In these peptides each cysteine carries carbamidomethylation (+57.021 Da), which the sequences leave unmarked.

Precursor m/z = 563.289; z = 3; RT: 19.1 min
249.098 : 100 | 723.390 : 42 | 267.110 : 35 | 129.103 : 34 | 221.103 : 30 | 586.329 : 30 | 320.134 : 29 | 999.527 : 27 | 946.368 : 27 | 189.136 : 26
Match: EHAVSAGDVVHVRPAGS [possible]
Observed mass: 1686.845 Da
Fragment assignments:
249.098 → b_2-18
267.110 → b_2
320.134 → b_3-18
586.329 → y_6
723.390 → y_7

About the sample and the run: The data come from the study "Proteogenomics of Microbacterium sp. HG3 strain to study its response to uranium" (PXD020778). Sample from Microbacterium sp. The sample: strain: HG3. The sample was digested using trypsin. Data were collected on Q Exactive HF.